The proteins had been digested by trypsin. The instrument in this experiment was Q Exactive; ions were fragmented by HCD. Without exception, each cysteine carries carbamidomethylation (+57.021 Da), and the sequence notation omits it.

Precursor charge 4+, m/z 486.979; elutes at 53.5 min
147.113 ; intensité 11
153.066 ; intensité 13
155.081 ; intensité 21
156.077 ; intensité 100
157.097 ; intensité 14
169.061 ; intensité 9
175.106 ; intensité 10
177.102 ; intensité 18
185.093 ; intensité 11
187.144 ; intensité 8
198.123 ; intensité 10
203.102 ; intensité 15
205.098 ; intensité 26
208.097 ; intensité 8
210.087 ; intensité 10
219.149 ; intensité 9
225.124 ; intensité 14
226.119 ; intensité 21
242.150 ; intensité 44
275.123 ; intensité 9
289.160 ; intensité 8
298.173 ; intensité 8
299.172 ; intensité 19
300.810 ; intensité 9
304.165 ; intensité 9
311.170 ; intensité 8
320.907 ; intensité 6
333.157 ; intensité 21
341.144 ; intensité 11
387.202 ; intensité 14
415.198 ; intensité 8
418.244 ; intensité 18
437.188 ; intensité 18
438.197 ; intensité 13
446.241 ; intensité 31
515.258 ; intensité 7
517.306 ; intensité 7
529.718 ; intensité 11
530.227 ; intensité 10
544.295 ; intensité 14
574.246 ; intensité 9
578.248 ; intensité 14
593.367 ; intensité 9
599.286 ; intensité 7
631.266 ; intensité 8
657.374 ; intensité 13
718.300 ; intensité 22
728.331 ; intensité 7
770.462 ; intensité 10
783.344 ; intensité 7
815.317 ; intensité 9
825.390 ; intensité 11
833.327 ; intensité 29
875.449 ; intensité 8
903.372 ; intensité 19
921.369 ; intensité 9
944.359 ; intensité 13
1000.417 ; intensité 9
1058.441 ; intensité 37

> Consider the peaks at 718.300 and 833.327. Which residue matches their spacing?
The distance between the peaks is 115.027, which fits the residue mass of aspartate (D), 115.027.

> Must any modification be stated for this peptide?
No, none to report.

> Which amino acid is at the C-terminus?
It is histidine (H).

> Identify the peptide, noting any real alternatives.
LQGFVSTGPPQDSGHSGHH, probability 0.99

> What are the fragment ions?
156.077: y1; 242.150: b2; 1058.441: y10; 446.241: b4; 833.327: y8; 205.098: internal-GF; 718.300: y7; 155.081: internal-GP; 333.157: internal-QGF; 226.119: internal-PQ; 299.172: b3; 177.102: internal-GF-CO; 437.188: y4; 418.244: a4; 578.248: y11^2; 225.124: b2-NH3; 438.197: internal-PPQD; 944.359: y9-NH3; 529.718: y10^2; 341.144: internal-PQD; 198.123: internal-PQ-CO; 275.123: y2-H2O; 304.165: internal-GFV; 815.317: y8-H2O; 574.246: y5; 631.266: y6

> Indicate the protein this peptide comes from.
Similar to SEC14 (S. cerevisiae)-like 2 (Predicted), isoform CRA_a (RGD1565810_predicted, A6IKE3), residues 340 to 358; it is shared, with other genes numbering 1.